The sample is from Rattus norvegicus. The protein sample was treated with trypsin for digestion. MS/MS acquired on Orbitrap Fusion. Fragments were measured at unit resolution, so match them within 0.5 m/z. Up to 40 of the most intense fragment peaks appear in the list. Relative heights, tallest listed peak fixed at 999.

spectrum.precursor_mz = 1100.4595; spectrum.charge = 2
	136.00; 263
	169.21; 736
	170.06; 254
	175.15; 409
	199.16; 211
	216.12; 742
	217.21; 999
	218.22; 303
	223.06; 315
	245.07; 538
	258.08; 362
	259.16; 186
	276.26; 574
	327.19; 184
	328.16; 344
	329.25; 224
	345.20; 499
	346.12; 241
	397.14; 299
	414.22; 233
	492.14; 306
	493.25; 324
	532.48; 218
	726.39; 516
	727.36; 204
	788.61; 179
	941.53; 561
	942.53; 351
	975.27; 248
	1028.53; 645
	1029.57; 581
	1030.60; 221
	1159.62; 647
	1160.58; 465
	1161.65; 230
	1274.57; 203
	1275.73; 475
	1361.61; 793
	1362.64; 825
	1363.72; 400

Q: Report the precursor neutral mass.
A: The expression (m/z − 1.00728) × 2 evaluates to 2198.904 Da.

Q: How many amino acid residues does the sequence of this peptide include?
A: It has 19 residues.

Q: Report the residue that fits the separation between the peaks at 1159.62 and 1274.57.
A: Here the gap is 114.95, a match for aspartate (D) with its residue mass of 115.03.

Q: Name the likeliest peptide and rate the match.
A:
1) LMSQESYSDMSSQSFSETR - very high

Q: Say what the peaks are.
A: 136.00 -> immonium Y, 175.15 -> y1, 217.21 -> a2, 245.07 -> b2, 276.26 -> y2, 492.14 -> y4, 726.39 -> y6, 727.36 -> y6 13C, 941.53 -> y8, 942.53 -> y8 13C, 1028.53 -> y9, 1159.62 -> y10, 1160.58 -> y10 13C, 1274.57 -> y11, 1361.61 -> y12, 1362.64 -> y12 13C